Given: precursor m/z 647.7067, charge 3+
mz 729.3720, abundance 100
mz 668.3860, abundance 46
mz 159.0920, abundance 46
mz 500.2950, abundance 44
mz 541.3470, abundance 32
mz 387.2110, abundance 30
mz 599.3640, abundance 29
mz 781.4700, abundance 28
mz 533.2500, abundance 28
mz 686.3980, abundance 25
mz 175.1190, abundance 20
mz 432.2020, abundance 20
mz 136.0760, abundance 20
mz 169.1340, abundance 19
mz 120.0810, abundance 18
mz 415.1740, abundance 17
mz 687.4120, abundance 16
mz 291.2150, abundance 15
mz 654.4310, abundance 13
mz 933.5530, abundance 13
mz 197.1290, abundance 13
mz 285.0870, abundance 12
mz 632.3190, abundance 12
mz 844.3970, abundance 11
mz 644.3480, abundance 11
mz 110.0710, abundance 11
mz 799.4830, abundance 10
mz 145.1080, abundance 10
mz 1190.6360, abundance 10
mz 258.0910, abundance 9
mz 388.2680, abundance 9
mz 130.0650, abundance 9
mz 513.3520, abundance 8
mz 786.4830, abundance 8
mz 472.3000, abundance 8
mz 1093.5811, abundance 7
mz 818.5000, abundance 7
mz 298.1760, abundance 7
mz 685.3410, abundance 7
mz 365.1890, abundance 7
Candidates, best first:
1) (itraq4)-VSPLIPPC(cam)FVQATVLR, probability 99%
Calculated mass: 1940.1039 Da
Error: -2.9 ppm
Bond coverage: 8 of 15
Order not fixed by the main ion series: V1-L4, Q11-L15
What each peak is: 120.08 is Imm-F | 145.11 is intact tag | 175.12 is y1 | 513.35 is a4 | 541.35 is b4 | 644.35 is y11++ | 654.43 is b5 | 687.41 is y6 | 786.48 is y7 | 933.55 is y8 | 1093.58 is y9 | 1190.64 is y10

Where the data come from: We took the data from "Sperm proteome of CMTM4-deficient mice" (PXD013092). Organism of origin: Mus musculus. Experimental condition: material: sperm; itraq mix: Cmtm4 knockout and wild type. Digestion enzyme: trypsin. The measurements were made on Q Exactive.